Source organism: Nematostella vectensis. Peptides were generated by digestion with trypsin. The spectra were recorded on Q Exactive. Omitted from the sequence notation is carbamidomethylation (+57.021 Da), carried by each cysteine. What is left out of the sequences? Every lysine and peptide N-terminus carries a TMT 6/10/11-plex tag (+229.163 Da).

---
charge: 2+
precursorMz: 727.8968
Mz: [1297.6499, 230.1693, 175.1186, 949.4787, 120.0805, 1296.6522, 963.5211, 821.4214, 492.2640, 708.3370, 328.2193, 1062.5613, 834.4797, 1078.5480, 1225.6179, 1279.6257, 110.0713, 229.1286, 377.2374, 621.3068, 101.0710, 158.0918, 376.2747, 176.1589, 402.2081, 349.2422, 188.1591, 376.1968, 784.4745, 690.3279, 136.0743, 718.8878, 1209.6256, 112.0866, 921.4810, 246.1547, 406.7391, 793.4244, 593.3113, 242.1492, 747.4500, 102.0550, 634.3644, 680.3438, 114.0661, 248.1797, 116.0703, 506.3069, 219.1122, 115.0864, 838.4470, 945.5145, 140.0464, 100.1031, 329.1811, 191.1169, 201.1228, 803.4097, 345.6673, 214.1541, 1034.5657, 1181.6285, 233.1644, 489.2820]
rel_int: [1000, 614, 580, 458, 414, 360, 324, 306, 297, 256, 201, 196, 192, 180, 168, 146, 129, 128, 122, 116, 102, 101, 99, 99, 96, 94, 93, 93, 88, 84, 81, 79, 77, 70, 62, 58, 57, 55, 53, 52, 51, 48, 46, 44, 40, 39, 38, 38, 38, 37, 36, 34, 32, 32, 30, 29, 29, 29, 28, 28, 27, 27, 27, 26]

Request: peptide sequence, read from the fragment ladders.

Precursor m/z = 727.8968, charge = 2+, neutral mass = 1453.779 Da.

With water plus a proton (19.018) as the starting point, the y ladder from the C-terminus reads:
y1 175.1186: +156.1008 = R
y2 246.1547: +71.0361 = A
y4 506.3069: +260.1522 = a gap, perhaps F + L/I
y5 634.3644: +128.0575 = Q
y6 747.4500: +113.0856 = L/I
y7 834.4797: +87.0297 = S
y8 963.5211: +129.0414 = E
y9 1078.5480: +115.0269 = D
Intact peptide (MH+) less the final y ion: 376.24 = F with the terminal +229.16

b series, read from the N-terminus, starting from a proton (1.007):
b1 377.2374: +376.2301 = F with the terminal +229.16
b2 492.2640: +115.0266 = D
b3 621.3068: +129.0428 = E
b4 708.3370: +87.0302 = S
b5 821.4214: +113.0844 = L/I
b6 949.4787: +128.0573 = Q
b7 1062.5613: +113.0826 = L/I
b8 1209.6256: +147.0643 = F
Going from the last b ion to the whole peptide (MH+ minus water): 227.15 = a gap, perhaps A + R

The peptide matched here is FDESLQLFAR; its mass is calculated as 1453.777 Da. These steps cannot tell L from I.

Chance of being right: 0.99
Fragment annotation: 101.0710 (Q immonium); 102.0550 (E immonium); 112.0866 (R-NH3 immonium); 120.0805 (F immonium); 158.0918 (y1-NH3); 175.1186 (y1); 191.1169 (internal FA-CO); 201.1228 (internal SL); 214.1541 (internal LQ-CO); 219.1122 (internal FA); 229.1286 (y2-NH3); 230.1693 (intact tag); 242.1492 (internal LQ); 246.1547 (y2); 329.1811 (internal SLQ); 349.2422 (a1); 376.1968 (y3-NH3); 377.2374 (b1); 489.2820 (y4-NH3); 492.2640 (b2); 506.3069 (y4); 593.3113 (a3); 621.3068 (b3); 634.3644 (y5); 680.3438 (a4); 690.3279 (b4-H2O); 708.3370 (b4); 718.8878 (precursor-H2O^2); 747.4500 (y6); 793.4244 (a5); 803.4097 (b5-H2O); 821.4214 (b5); 834.4797 (y7); 921.4810 (a6); 945.5145 (y8-H2O); 949.4787 (b6); 963.5211 (y8); 1034.5657 (a7); 1062.5613 (b7); 1078.5480 (y9); 1181.6285 (a8); 1209.6256 (b8)